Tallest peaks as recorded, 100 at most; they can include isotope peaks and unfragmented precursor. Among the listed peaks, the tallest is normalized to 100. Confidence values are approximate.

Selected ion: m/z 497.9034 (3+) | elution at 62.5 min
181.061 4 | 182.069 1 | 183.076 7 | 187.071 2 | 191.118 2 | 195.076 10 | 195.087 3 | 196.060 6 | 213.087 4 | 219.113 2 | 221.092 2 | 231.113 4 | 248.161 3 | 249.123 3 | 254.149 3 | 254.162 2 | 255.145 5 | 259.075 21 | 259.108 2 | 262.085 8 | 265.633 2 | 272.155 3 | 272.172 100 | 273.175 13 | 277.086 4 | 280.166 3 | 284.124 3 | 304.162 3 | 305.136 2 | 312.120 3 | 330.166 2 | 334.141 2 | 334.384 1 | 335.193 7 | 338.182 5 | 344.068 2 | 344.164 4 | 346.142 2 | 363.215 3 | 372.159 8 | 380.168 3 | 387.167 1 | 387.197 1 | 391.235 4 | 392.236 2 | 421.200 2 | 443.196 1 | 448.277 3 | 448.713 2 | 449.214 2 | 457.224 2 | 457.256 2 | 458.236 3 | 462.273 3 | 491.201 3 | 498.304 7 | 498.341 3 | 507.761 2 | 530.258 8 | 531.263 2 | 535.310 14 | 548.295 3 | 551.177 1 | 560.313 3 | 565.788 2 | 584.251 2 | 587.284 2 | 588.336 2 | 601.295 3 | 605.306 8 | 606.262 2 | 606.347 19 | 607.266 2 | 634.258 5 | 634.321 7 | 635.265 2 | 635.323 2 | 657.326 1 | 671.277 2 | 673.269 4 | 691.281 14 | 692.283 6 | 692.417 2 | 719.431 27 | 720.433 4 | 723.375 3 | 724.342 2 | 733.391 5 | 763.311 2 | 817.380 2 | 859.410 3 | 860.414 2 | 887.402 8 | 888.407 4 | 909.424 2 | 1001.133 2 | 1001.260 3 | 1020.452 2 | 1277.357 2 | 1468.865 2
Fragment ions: 183.076: b(2); 254.149: GPV internal; 254.162: y(2)-H2O; 255.145: y(2)-NH3; 272.172: y(2); 273.175: y(2) isotope; 284.124: a(3); 312.120: b(3); 334.141: FAD internal; 346.142: b(7) 2+; 380.168: GQHG internal; 387.197: y(3); 458.236: y(4); 530.258: PVFAD internal; 531.263: PVFAD internal isotope; 605.306: y(5); 606.262: a(6); 634.258: b(6); 635.265: b(6) isotope; 673.269: b(7)-H2O; 691.281: b(7); 692.283: b(7) isotope; 859.410: a(9); 860.414: a(9) isotope; 887.402: b(9); 888.407: b(9) isotope
Matches:
1. [-18.0106]-EAEGQHGPVFADPR (prob. 65%)

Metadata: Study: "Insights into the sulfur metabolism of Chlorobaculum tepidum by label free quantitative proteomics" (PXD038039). This sample is of Chlorobaculum tepidum TLS origin. The sample: material: whole cell lysate; time: 20 hours post incubation. The enzyme used for digestion was trypsin. Fragmentation was carried out by HCD.